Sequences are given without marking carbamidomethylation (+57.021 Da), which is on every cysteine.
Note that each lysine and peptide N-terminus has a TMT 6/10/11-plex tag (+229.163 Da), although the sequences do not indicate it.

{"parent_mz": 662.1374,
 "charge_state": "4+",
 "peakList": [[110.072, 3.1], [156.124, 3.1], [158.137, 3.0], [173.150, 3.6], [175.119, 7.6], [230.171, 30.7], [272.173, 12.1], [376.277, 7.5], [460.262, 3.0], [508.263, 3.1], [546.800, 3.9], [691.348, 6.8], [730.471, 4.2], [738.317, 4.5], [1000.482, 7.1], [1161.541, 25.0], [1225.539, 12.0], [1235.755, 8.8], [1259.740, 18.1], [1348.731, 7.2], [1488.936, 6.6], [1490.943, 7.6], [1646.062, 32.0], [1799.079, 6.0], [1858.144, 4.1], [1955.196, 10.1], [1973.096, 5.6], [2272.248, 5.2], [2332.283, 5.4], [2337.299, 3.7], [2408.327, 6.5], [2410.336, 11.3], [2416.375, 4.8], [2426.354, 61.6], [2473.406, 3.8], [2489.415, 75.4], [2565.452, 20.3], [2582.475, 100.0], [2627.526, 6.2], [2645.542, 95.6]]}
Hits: {"TEGSSPPDSKNKGPTVK": 0.90}
Molecular formula: C104[13C]16H201N25[15N]4O36
Calculated monoisotopic mass: 2644.5207 Da
Intensity explained: 32%
Backbone bonds with an ion: 7 of 16
Taxon: Homo sapiens
Neutral mass: 2644.520 Da
Order taken from the database: T1-E2, G3-S5, P7-D8, S9-K12, P14-V16
Marked peaks: 376.28 is y1; 730.47 is y5; 1646.06 is y9; 1858.14 is y11; 1955.20 is y12; 460.26 is b2; 691.35 is b5; 1000.48 is b8; 1973.10 is b13; 2645.54 is prec; 230.17 is tag ion

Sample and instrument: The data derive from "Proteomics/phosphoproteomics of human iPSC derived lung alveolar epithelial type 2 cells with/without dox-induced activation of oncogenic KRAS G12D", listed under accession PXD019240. This sample is of Homo sapiens origin. Recorded for this sample: strain: iPSC line with NKX2-1 GFP and SFTPC tdTomato reporters; material: iPSC-derived alveolar epithelial type 2 cells; genotype: doxycycline-inducible KRAS G12D in AAVS1; extract: whole proteome; tmt mix: doxycycline vs vehicle. Digestion: trypsin. The measurements were made on Q Exactive HF-X. Charge deconvolution was applied to those fragments whose charge was readable.